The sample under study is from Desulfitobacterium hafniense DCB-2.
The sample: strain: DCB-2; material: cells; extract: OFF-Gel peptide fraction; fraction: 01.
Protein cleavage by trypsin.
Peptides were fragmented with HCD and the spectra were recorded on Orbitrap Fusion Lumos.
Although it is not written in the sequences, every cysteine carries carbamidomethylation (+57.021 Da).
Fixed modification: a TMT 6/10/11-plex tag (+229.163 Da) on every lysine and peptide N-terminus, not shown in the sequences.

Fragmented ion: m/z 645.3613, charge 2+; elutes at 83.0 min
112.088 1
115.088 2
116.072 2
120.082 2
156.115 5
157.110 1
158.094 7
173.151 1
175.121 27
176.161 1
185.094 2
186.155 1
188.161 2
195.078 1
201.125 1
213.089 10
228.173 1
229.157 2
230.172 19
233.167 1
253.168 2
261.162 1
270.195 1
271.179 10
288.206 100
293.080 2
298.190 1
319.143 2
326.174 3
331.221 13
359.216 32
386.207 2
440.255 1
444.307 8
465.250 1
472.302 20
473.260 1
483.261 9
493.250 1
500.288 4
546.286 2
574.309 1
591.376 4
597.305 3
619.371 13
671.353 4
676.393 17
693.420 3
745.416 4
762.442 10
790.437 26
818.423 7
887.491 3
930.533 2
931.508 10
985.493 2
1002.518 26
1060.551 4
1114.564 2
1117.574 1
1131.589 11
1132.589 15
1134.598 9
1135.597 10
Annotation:
y1 +R	175.121
y2 +L	288.206
y4 +PD	500.288
y6 +GN	671.353
y7 +F	818.423
y8 +I	931.508
b1 +E	359.216
b2 +I	472.302
b3 +F	619.371
b4 +G	676.393
b5 +N	790.437
b6 +P	887.491
b7 +D	1002.518
y1-H2O	157.110
y1-NH3	158.094
y2-H2O	270.195
y2-NH3	271.179
y3-NH3	386.207
y4-NH3	483.261
y5-NH3	597.305
b7-NH3	985.493
a1	331.221
a2	444.307
a3	591.376
a5	762.442
int(PD-CO)	185.094
int(PD)	213.089
int(IF-CO)	233.167
int(IF)	261.162
int(FGN)	319.143
int(PDL)	326.174
Imm-R-NH3	112.088
Imm-F	120.082
whole tag	230.172
Putative peptide: EIFGNPDLR, probability 99%
Mods: only the fixed ones
Elemental formula: C55[13C]4H93N14[15N]O17
Precursor mass error: +7.9 ppm
Explained intensity: 81%
Cleavages seen: 8 of 8
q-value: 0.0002
Species: Desulfitobacterium hafniense
Neutral mass: 1288.708 Da
Residues the ladder does not order: none